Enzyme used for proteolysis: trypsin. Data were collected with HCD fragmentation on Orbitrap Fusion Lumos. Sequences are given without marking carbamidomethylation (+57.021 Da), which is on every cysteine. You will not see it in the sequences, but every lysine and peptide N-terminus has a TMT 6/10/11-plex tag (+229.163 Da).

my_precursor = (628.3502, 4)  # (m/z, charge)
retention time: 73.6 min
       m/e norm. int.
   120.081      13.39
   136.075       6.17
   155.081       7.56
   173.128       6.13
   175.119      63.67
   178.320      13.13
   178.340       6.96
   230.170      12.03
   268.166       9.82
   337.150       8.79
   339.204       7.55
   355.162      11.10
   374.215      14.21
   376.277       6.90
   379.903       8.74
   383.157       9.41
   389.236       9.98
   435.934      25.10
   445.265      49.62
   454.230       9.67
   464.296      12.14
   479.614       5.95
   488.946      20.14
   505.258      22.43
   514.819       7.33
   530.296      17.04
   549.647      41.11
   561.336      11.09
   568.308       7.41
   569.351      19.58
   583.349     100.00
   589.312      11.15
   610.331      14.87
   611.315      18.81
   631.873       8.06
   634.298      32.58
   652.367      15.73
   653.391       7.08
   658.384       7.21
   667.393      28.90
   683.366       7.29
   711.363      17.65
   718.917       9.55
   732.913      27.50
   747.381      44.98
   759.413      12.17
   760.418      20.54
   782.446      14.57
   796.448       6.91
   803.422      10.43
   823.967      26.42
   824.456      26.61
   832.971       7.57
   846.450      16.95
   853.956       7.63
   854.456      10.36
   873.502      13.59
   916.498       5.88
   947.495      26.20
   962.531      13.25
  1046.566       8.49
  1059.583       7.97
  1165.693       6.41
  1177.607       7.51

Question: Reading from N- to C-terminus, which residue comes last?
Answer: Arginine [R].

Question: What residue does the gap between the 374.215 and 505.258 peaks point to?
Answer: Gap 131.043: methionine (M), residue mass 131.040.

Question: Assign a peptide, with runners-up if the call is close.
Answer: VTLRLDTHPAMVTVLEMGAAR
Probability: 0.99

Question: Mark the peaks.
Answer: 175.119: y1; 230.170: tag ion; 374.215: y4; 389.236: b8+++; 445.265: b10+++; 464.296: b6++; 488.946: b11+++; 505.258: y5; 514.819: b7++; 583.349: b8++; 589.312: y11++; 631.873: b9++; 634.298: y6; 658.384: b10-H2O++; 667.393: b10++; 732.913: b11++; 747.381: y7; 782.446: b12++; 823.967: b13-H2O++; 824.456: b13-NH3++; 832.971: b13++; 846.450: y8; 873.502: b14-H2O++; 947.495: y9; 1046.566: y10; 1165.693: b8; 1177.607: y11

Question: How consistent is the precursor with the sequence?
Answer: The calculated m/z comes out at 628.3501, for an error of +0.2 ppm.

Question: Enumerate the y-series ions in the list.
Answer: y1, y4, y5, y6, y7, y8, y9, y10 and y11.

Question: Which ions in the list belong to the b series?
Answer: b6, b7, b8, b9, b10, b11, b12 and b13.